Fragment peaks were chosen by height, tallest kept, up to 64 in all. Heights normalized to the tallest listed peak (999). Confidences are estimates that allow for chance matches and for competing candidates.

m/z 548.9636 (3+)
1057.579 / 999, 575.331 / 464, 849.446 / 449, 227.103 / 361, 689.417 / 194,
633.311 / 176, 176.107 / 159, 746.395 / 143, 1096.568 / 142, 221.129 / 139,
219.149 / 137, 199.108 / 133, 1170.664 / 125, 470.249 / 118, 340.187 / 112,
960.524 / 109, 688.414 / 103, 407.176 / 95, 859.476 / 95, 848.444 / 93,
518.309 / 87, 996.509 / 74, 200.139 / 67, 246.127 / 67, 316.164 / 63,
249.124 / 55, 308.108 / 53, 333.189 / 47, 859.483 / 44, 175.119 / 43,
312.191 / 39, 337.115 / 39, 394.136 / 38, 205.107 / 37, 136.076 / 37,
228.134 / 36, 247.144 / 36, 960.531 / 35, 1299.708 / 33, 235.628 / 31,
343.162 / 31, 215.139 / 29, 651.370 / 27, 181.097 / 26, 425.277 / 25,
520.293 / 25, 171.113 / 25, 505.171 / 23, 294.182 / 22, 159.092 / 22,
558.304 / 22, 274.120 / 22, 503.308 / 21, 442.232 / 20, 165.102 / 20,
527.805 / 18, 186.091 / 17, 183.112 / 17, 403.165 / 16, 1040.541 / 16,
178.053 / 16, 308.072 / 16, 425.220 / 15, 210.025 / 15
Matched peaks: [(175.119, "y1"), (333.189, "y3"), (470.249, "y4"), (235.628, "y4++"), (633.311, "y5"), (746.395, "y6"), (859.476, "y7"), (960.524, "y8"), (1057.579, "y9"), (1170.664, "y10"), (1299.708, "y11"), (249.124, "b2"), (316.164, "y3-NH3"), (520.293, "y9-H2O++"), (221.129, "a2"), (294.182, "int(IPT-H2O)"), (312.191, "int(IPT)"), (340.187, "int(PEI)"), (425.277, "int(IPTL)"), (651.370, "int(PEIPTL)"), (136.076, "immonium Y")]
Potential peptides: {"FTPEIPTLLYHGTR": "99%"}
Modifications: none; Mass error: +1.1 ppm; Explained intensity: 42%; Backbone bonds with an ion: 11 of 13; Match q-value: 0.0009; Taxon: Mus musculus; Residues whose order the peaks leave open: F1-T2, G12-T13

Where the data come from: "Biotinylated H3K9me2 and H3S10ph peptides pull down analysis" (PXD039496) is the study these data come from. Sampled organism(s): Mus musculus. The sample: strain: EGFP-SSC cell line; material: spermatogonial stem cell lysate; treatment: H3S10ph peptide bait; time: 48 h differentiation co-culture; extract: biotin-streptavidin peptide pull-down, on-bead digest. Proteins were subjected to digestion with trypsin. The instrument was Orbitrap Fusion Lumos. Peaks come from MaxQuant's processed lists, in which most multiply charged fragments are given as 1+.